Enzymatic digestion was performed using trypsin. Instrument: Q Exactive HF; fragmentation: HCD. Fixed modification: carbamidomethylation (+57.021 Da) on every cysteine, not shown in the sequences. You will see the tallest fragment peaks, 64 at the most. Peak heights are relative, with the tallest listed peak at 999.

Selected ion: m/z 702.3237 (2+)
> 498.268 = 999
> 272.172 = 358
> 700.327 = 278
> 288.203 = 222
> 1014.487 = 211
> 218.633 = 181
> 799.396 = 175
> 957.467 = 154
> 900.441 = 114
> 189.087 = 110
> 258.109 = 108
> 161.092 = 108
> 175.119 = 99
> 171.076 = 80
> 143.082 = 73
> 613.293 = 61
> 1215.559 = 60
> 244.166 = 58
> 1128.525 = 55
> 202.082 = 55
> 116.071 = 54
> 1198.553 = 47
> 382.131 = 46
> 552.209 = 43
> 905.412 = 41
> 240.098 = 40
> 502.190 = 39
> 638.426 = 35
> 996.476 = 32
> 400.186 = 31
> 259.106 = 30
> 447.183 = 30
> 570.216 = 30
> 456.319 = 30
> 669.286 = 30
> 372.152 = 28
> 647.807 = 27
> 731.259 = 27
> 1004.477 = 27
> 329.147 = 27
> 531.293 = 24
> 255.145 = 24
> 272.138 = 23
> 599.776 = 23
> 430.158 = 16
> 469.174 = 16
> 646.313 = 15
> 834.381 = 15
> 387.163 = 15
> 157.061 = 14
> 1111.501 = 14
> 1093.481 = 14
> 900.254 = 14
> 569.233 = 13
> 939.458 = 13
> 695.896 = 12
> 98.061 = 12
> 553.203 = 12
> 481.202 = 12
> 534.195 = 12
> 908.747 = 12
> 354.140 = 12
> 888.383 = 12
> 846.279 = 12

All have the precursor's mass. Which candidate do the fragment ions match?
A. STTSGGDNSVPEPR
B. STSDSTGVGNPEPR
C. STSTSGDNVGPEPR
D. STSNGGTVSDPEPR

STSNGGTVSDPEPR, candidate D. Tally of matched b and y ions: 5 for A, 6 for B, 6 for C and 13 for D.

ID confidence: confident, 99%
Fragment ions: 175.119 y1 | 272.172 y2 | 498.268 y4 | 613.293 y5 | 700.327 y6 | 799.396 y7 | 900.441 y8 | 957.467 y9 | 1014.487 y10 | 1128.525 y11 | 1215.559 y12 | 189.087 b2 | 447.183 b5 | 255.145 y2-NH3 | 939.458 y9-H2O | 996.476 y10-H2O | 1111.501 y11-NH3 | 599.776 y12-NH3^2+ | 171.076 b2-H2O | 258.109 b3-H2O | 372.152 b4-H2O | 430.158 b5-NH3 | 161.092 a2 | 202.082 int. SN | 259.106 int. SNG